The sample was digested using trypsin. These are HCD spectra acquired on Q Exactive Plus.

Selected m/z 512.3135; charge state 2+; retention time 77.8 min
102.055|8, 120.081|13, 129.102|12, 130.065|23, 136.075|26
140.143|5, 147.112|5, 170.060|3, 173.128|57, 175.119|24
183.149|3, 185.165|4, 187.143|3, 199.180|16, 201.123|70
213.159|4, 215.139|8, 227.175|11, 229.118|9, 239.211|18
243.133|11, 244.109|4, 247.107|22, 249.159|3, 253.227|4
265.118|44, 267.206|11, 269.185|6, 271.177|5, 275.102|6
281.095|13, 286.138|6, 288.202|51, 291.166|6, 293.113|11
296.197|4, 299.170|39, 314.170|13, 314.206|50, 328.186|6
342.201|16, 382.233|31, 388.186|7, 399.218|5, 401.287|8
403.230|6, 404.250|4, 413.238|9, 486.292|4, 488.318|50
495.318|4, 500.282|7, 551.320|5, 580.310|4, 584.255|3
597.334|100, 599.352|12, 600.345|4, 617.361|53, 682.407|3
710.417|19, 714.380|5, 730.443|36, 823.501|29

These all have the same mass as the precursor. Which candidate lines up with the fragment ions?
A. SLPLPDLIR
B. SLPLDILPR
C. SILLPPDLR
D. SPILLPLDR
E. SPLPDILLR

C: SILLPPDLR. b and y ions matched to peaks: 5 for A, 3 for B, 10 for C, 3 for D and 3 for E.

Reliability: high, 99%
What each peak is: {"175.119": "y1", "288.202": "y2", "403.230": "y3", "500.282": "y4", "597.334": "y5", "299.170": "y5²⁺", "710.417": "y6", "823.501": "y7", "201.123": "b2", "314.206": "b3", "271.177": "y2-NH3", "580.310": "y5-NH3", "296.197": "b3-H2O", "173.128": "a2", "199.180": "int IL-CO", "227.175": "int IL", "229.118": "int DL"}